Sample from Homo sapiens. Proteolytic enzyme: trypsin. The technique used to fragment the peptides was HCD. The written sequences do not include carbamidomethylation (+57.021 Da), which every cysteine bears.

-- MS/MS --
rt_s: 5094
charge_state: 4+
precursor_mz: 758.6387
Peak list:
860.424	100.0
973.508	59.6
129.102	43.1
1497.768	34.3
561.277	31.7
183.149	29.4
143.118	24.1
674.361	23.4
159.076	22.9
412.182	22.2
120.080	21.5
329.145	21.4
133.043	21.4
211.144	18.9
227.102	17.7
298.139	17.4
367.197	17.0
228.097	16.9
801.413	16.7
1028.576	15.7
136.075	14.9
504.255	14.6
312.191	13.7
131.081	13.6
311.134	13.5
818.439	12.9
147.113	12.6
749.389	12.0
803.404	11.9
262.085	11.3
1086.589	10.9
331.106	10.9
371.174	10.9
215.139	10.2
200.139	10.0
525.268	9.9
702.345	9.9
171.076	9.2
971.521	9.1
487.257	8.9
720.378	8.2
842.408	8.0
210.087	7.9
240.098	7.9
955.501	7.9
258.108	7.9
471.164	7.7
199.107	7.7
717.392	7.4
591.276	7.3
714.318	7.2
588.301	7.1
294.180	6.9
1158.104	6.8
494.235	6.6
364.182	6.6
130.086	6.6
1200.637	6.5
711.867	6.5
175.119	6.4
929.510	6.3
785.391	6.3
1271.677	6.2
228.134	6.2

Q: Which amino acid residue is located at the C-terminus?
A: Lysine (K)

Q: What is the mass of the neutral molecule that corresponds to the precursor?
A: 3030.526 Da, from (m/z − 1.00728) × 4.

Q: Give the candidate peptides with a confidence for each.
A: {"ASSTCPLTFENVKVPEANILGQ[Deamidated]IGHGYK": "near certain"}

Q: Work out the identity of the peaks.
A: 120.080: imm. F, 129.102: y(1)-H2O, 130.086: y(1)-NH3, 131.081: a(2), 133.043: imm. C(cam), 136.075: imm. Y, 147.113: y(1), 159.076: b(2), 183.149: int(PL-CO), 199.107: int(PE-CO), 200.139: int(NI-CO), 211.144: int(PL), 215.139: int(LT), 227.102: int(PE), 228.097: b(3)-H2O, 228.134: int(NI), 262.085: int(TC), 294.180: int(PLT-H2O), 298.139: int(PEA), 312.191: int(PLT), 329.145: b(4)-H2O, 367.197: y(3), 371.174: int(CPL), 412.182: int(PEAN), 487.257: y(9)(2+), 504.255: y(4), 525.268: int(PEANI), 561.277: y(5), 588.301: int(PLTFE), 674.361: y(6), 702.345: int(PLTFEN), 749.389: y(14)(2+), 803.404: y(7), 860.424: y(8), 973.508: y(9), 1086.589: y(10), 1158.104: y(21)(2+), 1200.637: y(11), 1271.677: y(12), 1497.768: y(14)

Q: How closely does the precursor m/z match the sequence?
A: The expected m/z is 758.6353, making the error +4.5 ppm.

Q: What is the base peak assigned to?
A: m/z 860.424, ion y(8), the last 8 residues (GQIGHGYK), charge 1+.